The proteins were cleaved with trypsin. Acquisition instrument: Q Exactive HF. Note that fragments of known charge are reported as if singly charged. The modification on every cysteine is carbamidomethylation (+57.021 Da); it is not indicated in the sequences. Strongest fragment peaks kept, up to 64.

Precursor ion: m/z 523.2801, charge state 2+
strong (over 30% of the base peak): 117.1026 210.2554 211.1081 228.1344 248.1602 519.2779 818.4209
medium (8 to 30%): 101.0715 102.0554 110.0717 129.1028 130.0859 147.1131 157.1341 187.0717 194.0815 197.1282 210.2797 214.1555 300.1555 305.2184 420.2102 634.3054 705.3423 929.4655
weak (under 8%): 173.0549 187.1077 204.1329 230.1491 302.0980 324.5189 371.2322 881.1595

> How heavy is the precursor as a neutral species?
The calculation (m/z − 1.00728) × 2 returns 1044.546 Da.

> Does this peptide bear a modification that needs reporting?
No, none to report.

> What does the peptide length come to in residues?
10 residues in total.

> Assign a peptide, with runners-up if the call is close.
VQIADVGDTK
Confidence in the match: confident

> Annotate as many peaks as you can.
mz,ion
147.1131,y1
248.1602,y2
420.2102,y4
519.2779,y5
634.3054,y6
705.3423,y7
818.4209,y8
228.1344,b2
129.1028,y1-H2O
130.0859,y1-NH3
230.1491,y2-H2O
929.4655,y9-NH3
211.1081,b2-NH3
173.0549,int GD
187.0717,int AD
300.1555,int IAD
101.0715,Q immonium

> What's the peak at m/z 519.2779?
m/z 519.2779: y5, the last 5 residues (VGDTK), charge 1+.

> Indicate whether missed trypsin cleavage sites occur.
None present.